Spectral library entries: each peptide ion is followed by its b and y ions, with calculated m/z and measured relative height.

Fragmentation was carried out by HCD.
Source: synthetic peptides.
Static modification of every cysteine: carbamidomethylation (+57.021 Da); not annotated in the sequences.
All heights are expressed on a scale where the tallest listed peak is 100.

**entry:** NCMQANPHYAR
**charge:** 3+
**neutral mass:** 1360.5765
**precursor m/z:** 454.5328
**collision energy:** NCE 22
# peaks
828.411;8 (y7+)
757.374;4 (y6+)
643.331;14 (y5+)
605.217;1 (b5+)
546.278;2 (y4+)
544.259;100 (y9++)
534.180;2 (b4+)
478.738;36 (y8++)
414.709;26 (y7++)
409.219;6 (y3+)
406.121;6 (b3+)
379.191;8 (y6++)
322.169;13 (y5++)
275.081;34 (b2+)
273.643;3 (y4++)
246.156;3 (y2+)
175.119;3 (y1+)

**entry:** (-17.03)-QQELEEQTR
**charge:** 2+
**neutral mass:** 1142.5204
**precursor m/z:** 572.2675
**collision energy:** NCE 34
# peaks
904.437;18 (y7+)
775.394;38 (y6+)
662.310;100 (y5+)
611.267;2 (b5+)
533.268;72 (y4+)
482.225;7 (b4+)
404.225;27 (y3+)
369.140;72 (b3+)
276.167;17 (y2+)
240.098;89 (b2+)
175.119;22 (y1+)

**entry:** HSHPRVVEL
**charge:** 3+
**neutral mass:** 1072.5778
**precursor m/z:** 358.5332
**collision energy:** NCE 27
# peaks
813.448;3 (b7+)
714.379;7 (b6+)
712.435;13 (y6+)
471.749;80 (b8++)
407.228;100 (b7++)
362.157;12 (b3+)
357.693;69 (b6++)
308.159;64 (b5++)
225.098;68 (b2+)
181.582;24 (b3++)
132.102;77 (y1+)